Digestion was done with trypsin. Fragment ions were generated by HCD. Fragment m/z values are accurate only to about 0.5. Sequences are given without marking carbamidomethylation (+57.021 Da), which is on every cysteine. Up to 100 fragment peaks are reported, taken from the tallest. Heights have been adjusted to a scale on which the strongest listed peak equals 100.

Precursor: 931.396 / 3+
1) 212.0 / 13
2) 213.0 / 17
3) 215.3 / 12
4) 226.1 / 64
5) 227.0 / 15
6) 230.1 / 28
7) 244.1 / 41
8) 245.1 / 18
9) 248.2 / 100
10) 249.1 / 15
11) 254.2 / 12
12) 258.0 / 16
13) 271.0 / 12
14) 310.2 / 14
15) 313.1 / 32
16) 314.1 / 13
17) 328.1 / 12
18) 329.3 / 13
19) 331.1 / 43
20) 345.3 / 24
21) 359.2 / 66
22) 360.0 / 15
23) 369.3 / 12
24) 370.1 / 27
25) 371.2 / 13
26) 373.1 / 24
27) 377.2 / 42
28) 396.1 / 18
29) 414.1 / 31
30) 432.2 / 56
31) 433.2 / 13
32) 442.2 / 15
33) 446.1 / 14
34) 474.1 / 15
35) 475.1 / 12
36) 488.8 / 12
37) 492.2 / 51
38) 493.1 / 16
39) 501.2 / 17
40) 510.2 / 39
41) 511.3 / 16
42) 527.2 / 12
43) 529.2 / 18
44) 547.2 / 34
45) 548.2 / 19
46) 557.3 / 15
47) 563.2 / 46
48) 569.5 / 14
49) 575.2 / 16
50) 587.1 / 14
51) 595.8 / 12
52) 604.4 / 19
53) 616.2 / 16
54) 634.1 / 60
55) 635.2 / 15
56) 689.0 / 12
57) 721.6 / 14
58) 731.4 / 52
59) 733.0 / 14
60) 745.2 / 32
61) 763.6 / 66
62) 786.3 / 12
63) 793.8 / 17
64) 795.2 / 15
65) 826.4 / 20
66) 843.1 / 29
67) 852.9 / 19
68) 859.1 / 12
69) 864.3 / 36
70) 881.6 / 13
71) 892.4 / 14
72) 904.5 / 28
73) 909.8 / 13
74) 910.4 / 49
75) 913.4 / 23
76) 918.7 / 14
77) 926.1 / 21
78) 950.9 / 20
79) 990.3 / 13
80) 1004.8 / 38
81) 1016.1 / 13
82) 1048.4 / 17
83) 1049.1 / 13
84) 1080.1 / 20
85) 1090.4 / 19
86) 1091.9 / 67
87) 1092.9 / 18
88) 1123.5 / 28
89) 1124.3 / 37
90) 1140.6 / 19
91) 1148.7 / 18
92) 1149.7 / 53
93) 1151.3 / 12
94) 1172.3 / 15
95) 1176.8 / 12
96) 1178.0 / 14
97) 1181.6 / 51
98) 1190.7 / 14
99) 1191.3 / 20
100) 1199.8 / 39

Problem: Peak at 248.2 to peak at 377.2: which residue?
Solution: gap=129.0; residue=glutamate (E); residue mass=129.0

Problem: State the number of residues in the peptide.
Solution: 25 residues long.

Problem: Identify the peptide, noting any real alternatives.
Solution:
1. SDKTDSSTAMQDMREEAM(+15.99)QAADETK	0.85
2. SDKTDSSTAMQDM(+15.99)REEAMQAADETK	0.10
3. SDKTDSSTAM(+15.99)QDMREEAMQAADETK	0.05
Same sequence; the site is what is uncertain.

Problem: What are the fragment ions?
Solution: y2-H2O 230.1, y2 248.2, b3-H2O 313.1, b3 331.1, y3 377.2, b4 432.2, b4 M+1 433.2, y4 492.2, y4 M+1 493.1, b5-H2O 529.2, b5 547.2, y5 563.2, y13^2 763.6, y23^3 864.3, b18^2 1016.1, y19^2 or b19^2 1080.1, y20^2 1123.5

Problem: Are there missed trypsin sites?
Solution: Total missed: 2 (after K3 and R14).

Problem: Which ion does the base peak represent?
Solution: The peak at m/z 248.2 comes from y2, that is, the last 2 residues (TK), charge 1+.

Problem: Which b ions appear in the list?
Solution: b3, b4, b5 and b18.